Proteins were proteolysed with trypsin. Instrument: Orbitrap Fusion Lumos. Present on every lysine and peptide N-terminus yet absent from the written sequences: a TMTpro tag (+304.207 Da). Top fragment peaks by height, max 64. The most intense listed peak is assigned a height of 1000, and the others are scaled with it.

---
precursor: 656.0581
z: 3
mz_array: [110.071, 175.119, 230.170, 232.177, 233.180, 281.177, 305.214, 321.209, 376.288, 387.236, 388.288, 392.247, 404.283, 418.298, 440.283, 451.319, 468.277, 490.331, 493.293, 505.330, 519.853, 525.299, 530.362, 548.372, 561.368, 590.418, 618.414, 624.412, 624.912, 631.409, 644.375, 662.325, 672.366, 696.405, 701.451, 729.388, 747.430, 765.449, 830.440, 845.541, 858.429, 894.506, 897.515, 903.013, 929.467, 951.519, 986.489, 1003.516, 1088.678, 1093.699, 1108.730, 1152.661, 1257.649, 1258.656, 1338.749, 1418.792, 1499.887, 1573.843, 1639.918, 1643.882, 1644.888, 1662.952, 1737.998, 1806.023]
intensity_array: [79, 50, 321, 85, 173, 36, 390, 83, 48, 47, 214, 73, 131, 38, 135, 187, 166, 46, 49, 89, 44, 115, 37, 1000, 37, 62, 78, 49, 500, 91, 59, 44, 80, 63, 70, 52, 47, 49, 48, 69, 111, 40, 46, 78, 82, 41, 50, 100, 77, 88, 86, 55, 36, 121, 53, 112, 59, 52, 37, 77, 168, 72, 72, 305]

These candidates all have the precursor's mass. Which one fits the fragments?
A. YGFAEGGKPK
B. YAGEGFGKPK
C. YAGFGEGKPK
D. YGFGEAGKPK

Answer: D, YGFGEAGKPK. Number of matched b and y ions: 8 for A, 6 for B, 6 for C and 11 for D.

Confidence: 0.99
Ion assignments: tag ion at 305.214; a1 at 440.283; y1 at 451.319; b1 at 468.277; b2 at 525.299; y2-H2O at 530.362; y2 at 548.372; int AGK at 561.368; a3 at 644.375; b3 at 672.366; b4 at 729.388; a5 at 830.440; b5 at 858.429; b6 at 929.467; b7 at 986.489; y5 at 1108.730; b8 at 1418.792